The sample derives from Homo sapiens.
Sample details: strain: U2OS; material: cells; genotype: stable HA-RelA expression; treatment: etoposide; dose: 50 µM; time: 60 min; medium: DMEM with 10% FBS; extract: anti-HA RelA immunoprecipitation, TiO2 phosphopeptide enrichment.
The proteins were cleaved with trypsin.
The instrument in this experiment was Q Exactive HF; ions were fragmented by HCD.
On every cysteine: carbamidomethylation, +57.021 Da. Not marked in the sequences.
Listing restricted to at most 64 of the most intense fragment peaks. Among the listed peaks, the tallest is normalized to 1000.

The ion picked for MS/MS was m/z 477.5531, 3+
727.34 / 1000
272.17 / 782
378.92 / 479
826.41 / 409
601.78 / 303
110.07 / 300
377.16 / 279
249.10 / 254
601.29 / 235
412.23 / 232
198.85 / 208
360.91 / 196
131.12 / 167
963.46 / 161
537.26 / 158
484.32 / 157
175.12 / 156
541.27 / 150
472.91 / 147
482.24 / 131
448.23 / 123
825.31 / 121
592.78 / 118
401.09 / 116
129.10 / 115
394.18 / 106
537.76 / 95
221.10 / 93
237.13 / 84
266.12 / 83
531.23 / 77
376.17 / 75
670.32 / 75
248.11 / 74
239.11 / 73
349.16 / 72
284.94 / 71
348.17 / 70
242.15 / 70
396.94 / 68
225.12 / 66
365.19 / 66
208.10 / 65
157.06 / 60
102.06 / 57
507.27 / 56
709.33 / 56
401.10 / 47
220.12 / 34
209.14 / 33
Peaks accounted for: y1 at 175.12; y2 at 272.17; y7 at 825.31; y9²⁺ at 531.23; b2 at 242.15; b4 at 507.27; y4-H3PO4 at 412.23; y5-H3PO4 at 541.27; y6-H3PO4 at 670.32; y7-H3PO4 at 727.34; y8-H3PO4 at 826.41; y9-H3PO4 at 963.46; y9-H3PO4²⁺ at 482.24; b2-NH3 at 225.12; internal-HV-CO at 209.14; internal-HV at 237.13; internal-QH at 266.12; internal-QHV at 365.19; internal-QQH at 394.18; Imm-E at 102.06; Imm-H at 110.07
Call: IQQHVGEEAS[Phospho]PR
Confidence in the match: 99%
Also possible: none close
Elemental formula: C56H92N19O23P | Explained intensity: 51% | Bonds covered: 6 of 11 | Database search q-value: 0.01 | Source protein: Rho guanine nucleotide exchange factor 40 (ARHGEF40, Q8TER5) | Measured neutral mass: 1429.637 Da | Order not fixed by the main ion series: I1-Q2, G6-S10